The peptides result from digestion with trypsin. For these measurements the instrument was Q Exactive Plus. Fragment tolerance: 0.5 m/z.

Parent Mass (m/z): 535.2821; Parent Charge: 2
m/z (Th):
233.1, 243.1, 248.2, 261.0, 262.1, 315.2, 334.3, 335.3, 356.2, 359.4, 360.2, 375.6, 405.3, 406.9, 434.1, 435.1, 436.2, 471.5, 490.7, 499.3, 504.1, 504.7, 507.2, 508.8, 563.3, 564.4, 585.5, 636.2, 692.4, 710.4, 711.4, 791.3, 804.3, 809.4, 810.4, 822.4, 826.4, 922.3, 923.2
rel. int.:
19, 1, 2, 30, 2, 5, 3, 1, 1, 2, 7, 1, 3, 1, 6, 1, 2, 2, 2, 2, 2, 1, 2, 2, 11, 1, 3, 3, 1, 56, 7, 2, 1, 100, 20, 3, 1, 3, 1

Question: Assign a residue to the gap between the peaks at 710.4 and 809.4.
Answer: Measured gap 99.0 versus residue mass 99.1: a match to valine (V).

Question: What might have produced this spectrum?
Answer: FLVFEGETK
Confidence: 0.99

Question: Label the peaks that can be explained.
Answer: 233.1 a2; 248.2 y2; 261.0 b2; 405.3 y7++; 434.1 y4; 435.1 y4 iso1; 507.2 b4; 563.3 y5; 564.4 y5 iso1; 636.2 b5; 710.4 y6; 711.4 y6 iso1; 791.3 y7-H2O; 809.4 y7; 810.4 y7 iso1; 822.4 b7; 922.3 y8; 923.2 y8 iso1